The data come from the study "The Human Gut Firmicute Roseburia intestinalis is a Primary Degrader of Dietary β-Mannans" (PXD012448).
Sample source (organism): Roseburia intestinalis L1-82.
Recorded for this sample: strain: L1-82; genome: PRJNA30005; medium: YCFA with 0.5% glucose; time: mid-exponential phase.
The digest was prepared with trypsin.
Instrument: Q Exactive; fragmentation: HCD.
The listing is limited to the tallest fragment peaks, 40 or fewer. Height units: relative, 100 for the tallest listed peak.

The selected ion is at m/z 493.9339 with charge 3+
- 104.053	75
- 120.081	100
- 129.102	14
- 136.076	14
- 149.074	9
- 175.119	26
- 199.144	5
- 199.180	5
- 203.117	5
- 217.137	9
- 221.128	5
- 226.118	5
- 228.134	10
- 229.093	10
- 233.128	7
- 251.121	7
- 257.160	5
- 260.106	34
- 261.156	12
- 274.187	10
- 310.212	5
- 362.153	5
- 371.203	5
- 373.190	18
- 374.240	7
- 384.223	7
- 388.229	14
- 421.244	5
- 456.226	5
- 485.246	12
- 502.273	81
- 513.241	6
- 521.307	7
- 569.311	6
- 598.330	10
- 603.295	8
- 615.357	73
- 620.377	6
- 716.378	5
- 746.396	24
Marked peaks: 104.053 = M immonium; 120.081 = F immonium; 175.119 = y1; 229.093 = internal-NN; 257.160 = y2-17; 260.106 = b2; 274.187 = y2; 371.203 = y3-17; 373.190 = b3; 388.229 = y3; 485.246 = y4-17; 502.273 = y4; 569.311 = b5-18; 598.330 = y5-17; 615.357 = y5; 716.378 = b6-18; 746.396 = y6
Match: MQLLTFMLNNVR, high, 99%
PTMs: none; Precursor mass error: +4.1 ppm; Intensity explained: 75%; Cleavages seen: 8 of 11; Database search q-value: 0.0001; Residues the ladder does not order: M1-Q2, L4-F6
Probable second peptide in the scan: QVGVPYIVVFLNK, charge 3, m/z 492.63; its peaks: 228.134 = b2; 261.156 = y2; 374.240 = y3; 384.223 = b4; 521.307 = y4; 620.377 = y5